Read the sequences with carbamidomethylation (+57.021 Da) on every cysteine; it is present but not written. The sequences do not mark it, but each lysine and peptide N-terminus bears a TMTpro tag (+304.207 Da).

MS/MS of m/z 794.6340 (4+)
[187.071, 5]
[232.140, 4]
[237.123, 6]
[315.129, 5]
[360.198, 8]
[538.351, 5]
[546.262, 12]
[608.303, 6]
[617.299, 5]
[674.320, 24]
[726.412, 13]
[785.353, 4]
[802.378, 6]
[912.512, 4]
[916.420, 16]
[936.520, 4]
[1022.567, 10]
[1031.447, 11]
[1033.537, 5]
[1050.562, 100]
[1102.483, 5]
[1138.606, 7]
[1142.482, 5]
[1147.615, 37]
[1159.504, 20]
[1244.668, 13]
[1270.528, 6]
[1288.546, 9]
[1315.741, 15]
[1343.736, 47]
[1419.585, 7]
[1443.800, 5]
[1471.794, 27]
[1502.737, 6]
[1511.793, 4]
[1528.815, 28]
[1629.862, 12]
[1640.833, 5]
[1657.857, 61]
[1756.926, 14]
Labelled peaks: 232.140 [y2] | 360.198 [y3] | 546.262 [y5] | 617.299 [y6] | 674.320 [y7] | 802.378 [y8] | 916.420 [y9] | 1031.447 [y10] | 1102.483 [y11] | 1159.504 [y12] | 1288.546 [y13] | 1419.585 [y14] | 936.520 [b5] | 1050.562 [b6] | 1147.615 [b7] | 1244.668 [b8] | 1343.736 [b9] | 1471.794 [b10] | 1528.815 [b11] | 1657.857 [b12] | 1756.926 [b13] | 785.353 [y8-NH3] | 1142.482 [y12-NH3] | 1270.528 [y13-H2O] | 1033.537 [b6-NH3] | 1511.793 [b11-NH3] | 1640.833 [b12-NH3] | 1022.567 [a6] | 1315.741 [a9] | 1443.800 [a10] | 1629.862 [a12] | 187.071 [int. GE] | 315.129 [int. QGE] | 608.303 [int. PPVQGE]
Suggested sequence: RPQYSNPPVQGEVMEGADNQGAGEQGR - very strong, 99%
Precursor error: -0.1 ppm
Explained intensity: 93%
Protein match: Y-box-binding protein 1 (Ybx1, P62960)
Protein's organism: Mus musculus
Neutral mass: 3174.507 Da

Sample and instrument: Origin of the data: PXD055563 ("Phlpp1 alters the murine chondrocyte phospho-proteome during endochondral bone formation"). Species sampled: Mus musculus. Sample details: material: chondrocytes; extract: total protein (unenriched); fraction: 12. Enzyme used for proteolysis: trypsin. The experiment used Orbitrap Fusion Lumos as its mass spectrometer.